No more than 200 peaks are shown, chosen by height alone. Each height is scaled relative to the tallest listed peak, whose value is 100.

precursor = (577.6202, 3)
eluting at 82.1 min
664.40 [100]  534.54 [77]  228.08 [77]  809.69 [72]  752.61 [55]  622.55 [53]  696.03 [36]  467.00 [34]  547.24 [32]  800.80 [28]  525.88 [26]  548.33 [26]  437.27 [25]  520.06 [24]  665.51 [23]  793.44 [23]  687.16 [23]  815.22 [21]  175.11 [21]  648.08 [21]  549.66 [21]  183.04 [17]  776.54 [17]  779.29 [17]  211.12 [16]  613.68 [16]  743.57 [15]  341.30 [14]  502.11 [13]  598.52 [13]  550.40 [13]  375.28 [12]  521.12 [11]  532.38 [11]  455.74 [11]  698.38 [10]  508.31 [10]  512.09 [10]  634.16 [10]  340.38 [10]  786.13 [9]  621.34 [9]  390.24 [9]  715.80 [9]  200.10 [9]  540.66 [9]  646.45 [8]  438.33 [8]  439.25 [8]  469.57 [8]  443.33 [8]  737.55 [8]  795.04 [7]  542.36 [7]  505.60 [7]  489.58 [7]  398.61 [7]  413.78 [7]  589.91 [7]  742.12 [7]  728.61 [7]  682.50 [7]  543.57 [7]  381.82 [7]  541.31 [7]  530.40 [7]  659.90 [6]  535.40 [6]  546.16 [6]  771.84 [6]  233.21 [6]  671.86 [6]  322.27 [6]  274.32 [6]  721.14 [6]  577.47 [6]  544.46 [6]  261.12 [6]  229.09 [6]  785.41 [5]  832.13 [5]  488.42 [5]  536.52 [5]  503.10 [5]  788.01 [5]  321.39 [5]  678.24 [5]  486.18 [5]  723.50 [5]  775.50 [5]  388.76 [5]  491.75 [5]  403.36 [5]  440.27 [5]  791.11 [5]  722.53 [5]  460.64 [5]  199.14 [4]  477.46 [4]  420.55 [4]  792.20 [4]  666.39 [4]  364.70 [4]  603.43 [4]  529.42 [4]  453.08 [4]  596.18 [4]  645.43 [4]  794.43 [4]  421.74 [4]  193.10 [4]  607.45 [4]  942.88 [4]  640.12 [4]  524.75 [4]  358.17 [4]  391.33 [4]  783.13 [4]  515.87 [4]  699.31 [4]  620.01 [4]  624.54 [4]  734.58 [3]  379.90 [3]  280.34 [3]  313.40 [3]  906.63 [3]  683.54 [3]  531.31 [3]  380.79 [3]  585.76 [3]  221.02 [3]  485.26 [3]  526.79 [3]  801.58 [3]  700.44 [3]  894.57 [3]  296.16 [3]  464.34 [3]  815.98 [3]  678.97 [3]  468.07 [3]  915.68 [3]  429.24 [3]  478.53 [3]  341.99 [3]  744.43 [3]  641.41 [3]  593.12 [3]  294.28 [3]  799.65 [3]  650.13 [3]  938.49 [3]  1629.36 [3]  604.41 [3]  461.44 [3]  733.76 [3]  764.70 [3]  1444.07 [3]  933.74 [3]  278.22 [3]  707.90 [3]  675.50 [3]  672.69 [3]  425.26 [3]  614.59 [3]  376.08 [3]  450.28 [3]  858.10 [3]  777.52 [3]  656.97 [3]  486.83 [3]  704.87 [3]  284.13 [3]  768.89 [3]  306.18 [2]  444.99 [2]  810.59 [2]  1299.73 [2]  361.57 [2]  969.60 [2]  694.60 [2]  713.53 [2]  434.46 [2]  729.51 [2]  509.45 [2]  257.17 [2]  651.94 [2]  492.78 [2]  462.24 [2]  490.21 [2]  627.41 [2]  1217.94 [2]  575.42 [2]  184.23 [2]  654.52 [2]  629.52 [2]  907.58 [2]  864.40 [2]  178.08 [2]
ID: INLFDSPLEVQYVR + a calcium ion in place of two protons (+37.947 Da) (site open) - fairly confident
Observed mass: 1729.839 Da
Ions assigned: y5 664.40, b9(2+) 534.54, b2 228.08, y13(2+) 809.69, y12(2+) 752.61, y10(2+) 622.55, y11(2+) 696.03, y4-H2O 547.24, y3 437.27, y5 iso1 665.51, y6 793.44, y1 175.11, b11(2+) 648.08, b13(2+) 779.29, b2-NH3 211.12, y12-H2O(2+) 743.57, b3 341.30, y8(2+) 502.11, a2 200.10, y5-H2O 646.45, y3 iso1 438.33, b8(2+) 469.57, y6 iso1 794.43, b8 938.49

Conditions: Species sampled: Ovis aries. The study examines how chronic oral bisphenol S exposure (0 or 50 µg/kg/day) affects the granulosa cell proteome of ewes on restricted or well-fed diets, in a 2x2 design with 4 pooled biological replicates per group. Recorded for this sample: strain: Ile-de-France; material: granulosa cells from preovulatory follicles; fraction: gel band 2. Protease: trypsin. Instrument | LTQ Orbitrap Velos. MS2 resolution: low (0.5 m/z tolerance).